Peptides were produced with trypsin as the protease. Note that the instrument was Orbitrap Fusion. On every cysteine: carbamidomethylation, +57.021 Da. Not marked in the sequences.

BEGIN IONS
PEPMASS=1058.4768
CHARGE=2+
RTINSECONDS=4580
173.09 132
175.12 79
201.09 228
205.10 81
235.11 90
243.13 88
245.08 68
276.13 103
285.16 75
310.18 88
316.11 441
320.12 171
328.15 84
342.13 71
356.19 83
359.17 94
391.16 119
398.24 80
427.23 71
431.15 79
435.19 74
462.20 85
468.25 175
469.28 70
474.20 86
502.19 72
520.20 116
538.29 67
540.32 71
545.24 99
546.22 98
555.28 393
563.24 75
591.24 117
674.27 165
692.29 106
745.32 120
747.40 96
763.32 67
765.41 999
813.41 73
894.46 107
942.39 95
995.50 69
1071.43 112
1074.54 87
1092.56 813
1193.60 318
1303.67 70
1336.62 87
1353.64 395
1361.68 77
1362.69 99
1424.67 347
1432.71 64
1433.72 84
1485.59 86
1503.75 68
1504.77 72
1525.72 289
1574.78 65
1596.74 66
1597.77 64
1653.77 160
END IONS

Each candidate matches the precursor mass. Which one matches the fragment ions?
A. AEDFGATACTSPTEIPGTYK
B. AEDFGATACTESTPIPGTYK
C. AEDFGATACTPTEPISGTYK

C

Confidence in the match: firm, 99%
Marked peaks:
310.18,y2
468.25,y4
555.28,y5
765.41,y7
894.46,y8
995.50,y9
1092.56,y10
1193.60,y11
1353.64,y12
1424.67,y13
1525.72,y14
1653.77,y16
201.09,b2
316.11,b3
520.20,b5
591.24,b6
692.29,b7
763.32,b8
747.40,y7-H2O
1074.54,y10-H2O
1336.62,y12-NH3
502.19,b5-H2O
674.27,b7-H2O
745.32,b8-H2O
173.09,a2
563.24,a6
205.10,int(FG)
245.08,int(ED)
276.13,int(FGA)
320.12,int(DFG)
328.15,int(PTE)
391.16,int(DFGA)
538.29,int(PTEPI)